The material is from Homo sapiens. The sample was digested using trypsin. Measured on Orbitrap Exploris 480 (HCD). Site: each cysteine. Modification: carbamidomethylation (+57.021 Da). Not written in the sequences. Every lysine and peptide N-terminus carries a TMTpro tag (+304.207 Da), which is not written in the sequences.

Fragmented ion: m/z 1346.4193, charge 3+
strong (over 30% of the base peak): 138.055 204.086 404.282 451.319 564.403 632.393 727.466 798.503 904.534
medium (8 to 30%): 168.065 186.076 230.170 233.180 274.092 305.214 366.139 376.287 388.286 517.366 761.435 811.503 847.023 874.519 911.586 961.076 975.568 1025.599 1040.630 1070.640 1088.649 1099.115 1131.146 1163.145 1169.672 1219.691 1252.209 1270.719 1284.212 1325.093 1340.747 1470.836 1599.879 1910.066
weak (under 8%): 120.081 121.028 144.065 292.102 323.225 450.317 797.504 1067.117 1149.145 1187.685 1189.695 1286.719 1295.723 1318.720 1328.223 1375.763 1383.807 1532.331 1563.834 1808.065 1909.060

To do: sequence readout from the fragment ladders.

The precursor ion at m/z 1346.4193 carries charge 3+, so its neutral mass is 4036.236 Da.

With water plus a proton (19.018) as the starting point, the y ladder from the C-terminus reads:
y1 451.319: +432.301 = K(+304.21)
y2 564.403: +113.084 = L/I
y3 727.466: +163.063 = Y
y4 798.503: +71.037 = A
y5 911.586: +113.083 = L/I
y6 1040.630: +129.044 = E
y7 1169.672: +129.042 = E
y8 1270.719: +101.047 = T
y9 1383.807: +113.088 = L/I
y10 1470.836: +87.029 = S
y11 1599.879: +129.043 = E
Gap between the last y ion and the whole peptide (MH+): 2437.36 = an unresolved gap

b ions: N-terminus first, starting mass one proton (1.007):
b1 404.282: +403.275 = V with the terminal +304.21
b2 517.366: +113.084 = L/I
b3 632.393: +115.027 = D
b4 761.435: +129.042 = E
b5 874.519: +113.084 = L/I
b6 975.568: +101.049 = T
b7 1088.649: +113.081 = L/I
b8 1189.695: +101.046 = T
b ion 1808.065: +618.370 = maybe K(+304.21) + W; order not shown

b 1808.065 plus y 1599.879 differs from the neutral mass plus two protons by 630.31 = an unresolved gap

So far the sequence reads VLDELTLT[618.370][630.31]ESLTEELAYLK, with masses in place of the unread parts. L = Leu or Ile.

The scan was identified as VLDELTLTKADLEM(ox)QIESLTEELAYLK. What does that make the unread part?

K(tmtpro)AD accounts for the 618.370 gap (calc. 618.366).
LEM(ox)QI accounts for the 630.31 gap (calc. 630.305).
Total: 4036.236 Da calculated, 4036.236 Da from the precursor.

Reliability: 99%
Peak assignments: {"cleaved tag": 305.21, "a1": 376.29, "b1": 404.28, "y1": 451.32, "b2": 517.37, "y2": 564.40, "b3": 632.39, "y3": 727.47, "b4": 761.44, "y4": 798.50, "b9 2+": 811.50, "b10 2+": 847.02, "b5": 874.52, "b11 2+": 904.53, "y5": 911.59, "b12 2+": 961.08, "b6": 975.57, "b13 2+": 1025.60, "y6": 1040.63, "b7-H2O": 1070.64, "b7": 1088.65, "b14 2+": 1099.12, "b15 2+": 1163.15, "y7": 1169.67, "b8": 1189.70, "b16 2+": 1219.69, "y8": 1270.72, "b17 2+": 1284.21, "b18-H2O 2+": 1318.72, "precursor-CH4SO 3+": 1325.09, "precursor-NH3 3+": 1340.75, "b19-NH3 2+": 1375.76, "y9": 1383.81, "y10": 1470.84, "b22 2+": 1563.83, "y11": 1599.88, "b11": 1808.07}